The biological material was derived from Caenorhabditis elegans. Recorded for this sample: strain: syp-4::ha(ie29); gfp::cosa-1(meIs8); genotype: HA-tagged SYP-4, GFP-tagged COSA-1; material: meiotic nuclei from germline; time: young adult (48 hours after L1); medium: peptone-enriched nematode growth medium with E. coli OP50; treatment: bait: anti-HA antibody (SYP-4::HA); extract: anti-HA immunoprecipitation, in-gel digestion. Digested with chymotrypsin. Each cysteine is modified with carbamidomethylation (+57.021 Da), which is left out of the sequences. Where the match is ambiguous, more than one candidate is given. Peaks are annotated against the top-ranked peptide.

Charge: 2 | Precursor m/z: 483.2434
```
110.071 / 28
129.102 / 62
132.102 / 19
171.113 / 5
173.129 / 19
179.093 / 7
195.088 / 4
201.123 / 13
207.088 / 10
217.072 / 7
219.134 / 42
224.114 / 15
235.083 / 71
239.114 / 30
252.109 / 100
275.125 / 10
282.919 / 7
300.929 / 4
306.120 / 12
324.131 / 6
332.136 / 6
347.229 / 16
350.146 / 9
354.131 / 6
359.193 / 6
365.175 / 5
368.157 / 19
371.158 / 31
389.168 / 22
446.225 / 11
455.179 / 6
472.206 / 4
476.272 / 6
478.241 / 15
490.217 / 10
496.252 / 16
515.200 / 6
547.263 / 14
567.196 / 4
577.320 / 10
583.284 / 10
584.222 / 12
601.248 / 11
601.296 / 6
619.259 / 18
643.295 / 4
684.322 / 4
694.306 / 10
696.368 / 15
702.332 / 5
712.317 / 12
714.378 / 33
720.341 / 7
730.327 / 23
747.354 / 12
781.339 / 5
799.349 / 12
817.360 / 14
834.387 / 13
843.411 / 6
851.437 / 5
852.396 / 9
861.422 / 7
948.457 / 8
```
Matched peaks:
mz,ion
132.102,y1 +L
219.134,y2 +S
347.229,y3 +K
476.272,y4 +E
577.320,y5 +T
714.378,y6 +H
851.437,y7 +H
252.109,b2 +NH
389.168,b3 +H
490.217,b4 +T
619.259,b5 +E
747.354,b6 +K
834.387,b7 +S
201.123,y2-H2O
696.368,y6-H2O
235.083,b2-NH3
371.158,b3-H2O
472.206,b4-H2O
601.248,b5-H2O
730.327,b6-NH3
365.175,b6-H2O^2
817.360,b7-NH3
224.114,a2
239.114,internal HT
275.125,internal HH
350.146,internal HTE-H2O
359.193,internal TEK
368.157,internal HTE
446.225,internal TEKS
496.252,internal HTEK
110.071,imm(H)
Proposed peptide: NHHTEKSL (0.99)
Modified residues: none; Elemental formula: C40H64N14O14; Precursor mass error: -0.4 ppm; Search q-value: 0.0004; Observed mass: 964.472 Da; Cleavage: one end was not made by the enzyme; Order not shown by the fragments: none